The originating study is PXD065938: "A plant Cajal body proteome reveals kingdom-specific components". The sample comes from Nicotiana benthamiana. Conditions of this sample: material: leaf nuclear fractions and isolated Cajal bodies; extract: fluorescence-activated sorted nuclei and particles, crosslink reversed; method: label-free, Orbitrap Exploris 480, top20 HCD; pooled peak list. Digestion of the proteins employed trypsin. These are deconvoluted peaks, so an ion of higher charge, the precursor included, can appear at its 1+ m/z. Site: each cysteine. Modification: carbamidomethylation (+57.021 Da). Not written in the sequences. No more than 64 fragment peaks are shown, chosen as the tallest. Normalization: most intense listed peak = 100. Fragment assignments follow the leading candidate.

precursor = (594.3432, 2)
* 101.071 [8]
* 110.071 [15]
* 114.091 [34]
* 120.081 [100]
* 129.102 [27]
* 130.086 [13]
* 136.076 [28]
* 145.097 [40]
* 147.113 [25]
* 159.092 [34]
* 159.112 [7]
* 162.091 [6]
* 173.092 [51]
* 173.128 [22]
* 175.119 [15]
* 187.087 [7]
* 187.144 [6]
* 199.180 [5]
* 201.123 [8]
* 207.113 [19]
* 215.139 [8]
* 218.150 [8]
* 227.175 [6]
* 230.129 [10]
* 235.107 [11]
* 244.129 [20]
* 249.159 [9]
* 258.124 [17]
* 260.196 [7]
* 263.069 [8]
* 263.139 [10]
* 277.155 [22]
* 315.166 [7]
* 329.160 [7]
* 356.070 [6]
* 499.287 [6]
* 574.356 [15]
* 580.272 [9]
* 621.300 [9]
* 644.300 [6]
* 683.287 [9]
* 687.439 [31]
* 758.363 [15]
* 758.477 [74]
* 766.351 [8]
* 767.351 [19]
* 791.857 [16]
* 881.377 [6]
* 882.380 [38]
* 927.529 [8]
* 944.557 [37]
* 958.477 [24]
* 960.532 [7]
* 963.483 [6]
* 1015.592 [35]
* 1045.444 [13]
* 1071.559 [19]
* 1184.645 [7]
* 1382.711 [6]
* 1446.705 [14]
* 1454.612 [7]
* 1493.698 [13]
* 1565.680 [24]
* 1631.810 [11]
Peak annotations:
y1 147.113
y2 260.196
y5 574.356
y6 687.439
y7 758.477
y8 944.557
y9 1015.592
b2 173.092
b3 244.129
y1-H2O 129.102
y1-NH3 130.086
y8-NH3 927.529
a2 145.097
internal-LSN 315.166
internal-AAW 329.160
immonium W 159.092
Peptide call: TAAWALSNLIK
Certainty: 0.99
PTMs: none
Monoisotopic mass: 1186.6710 Da
Matched intensity: 38%
Backbone bonds with an ion: 7 of 10
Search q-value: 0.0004
Neutral mass: 1186.672 Da